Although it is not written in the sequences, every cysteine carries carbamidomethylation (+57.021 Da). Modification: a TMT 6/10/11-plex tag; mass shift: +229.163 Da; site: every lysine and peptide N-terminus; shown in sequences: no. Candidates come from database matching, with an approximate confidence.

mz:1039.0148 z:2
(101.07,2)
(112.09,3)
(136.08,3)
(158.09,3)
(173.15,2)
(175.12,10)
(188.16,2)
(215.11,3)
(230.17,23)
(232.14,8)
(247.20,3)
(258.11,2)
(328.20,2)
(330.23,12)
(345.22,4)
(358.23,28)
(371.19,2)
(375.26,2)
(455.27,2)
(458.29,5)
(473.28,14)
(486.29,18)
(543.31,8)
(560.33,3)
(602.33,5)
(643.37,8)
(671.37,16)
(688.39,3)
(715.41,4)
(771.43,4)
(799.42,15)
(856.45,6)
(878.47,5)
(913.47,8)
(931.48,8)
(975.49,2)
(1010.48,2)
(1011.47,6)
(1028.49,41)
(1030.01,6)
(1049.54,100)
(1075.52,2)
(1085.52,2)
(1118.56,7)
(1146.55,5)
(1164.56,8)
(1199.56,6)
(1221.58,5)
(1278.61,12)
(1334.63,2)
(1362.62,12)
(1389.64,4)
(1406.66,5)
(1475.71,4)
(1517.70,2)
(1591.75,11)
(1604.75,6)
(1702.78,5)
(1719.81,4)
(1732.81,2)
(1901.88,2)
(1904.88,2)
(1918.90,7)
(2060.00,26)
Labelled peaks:
1049.54 → y9
1028.49 → b8
358.23 → b1
230.17 → tag ion
486.29 → b2
671.37 → b4
799.42 → b5
473.28 → y4
1362.62 → b11
330.23 → a1
1278.61 → y12
1591.75 → y15
175.12 → y1
543.31 → b3
1164.56 → y10
913.47 → b7
232.14 → y2
643.37 → a4
856.45 → b6
1030.01 → parent-H2O++
1011.47 → b8-NH3
1199.56 → b10
1604.75 → b13
1702.78 → y16-NH3
602.33 → y5
458.29 → a2
1406.66 → y13
1146.55 → y10-H2O
878.47 → y7
1221.58 → y11
345.22 → y3
1719.81 → y16
715.41 → y6
771.43 → a5
1389.64 → y13-NH3
1475.71 → b12
158.09 → y1-NH3
136.08 → imm(Y)
215.11 → y2-NH3
112.09 → imm(R-NH3)
101.07 → imm(Q)
328.20 → y3-NH3
1085.52 → b9
1334.63 → a11
371.19 → int LEQ
975.49 → y8-NH3
455.27 → y4-H2O
1732.81 → b14
258.11 → int EQ
1010.48 → b8-H2O
1517.70 → y14-NH3
Likeliest peptide: QQGQQGGN(+0.98)GNYLEQIGR [0.99]
Mods: deamidation on N8 | Formula: C83[13C]4H138N27[15N]O31 | Calculated mass: 2076.0187 Da | Error: -1.8 ppm | Organism: Staphylococcus aureus

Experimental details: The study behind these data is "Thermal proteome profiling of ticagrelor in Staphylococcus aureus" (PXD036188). The sample was prepared from Staphylococcus aureus. Cleavage enzyme: trypsin. These spectra were measured on Q Exactive.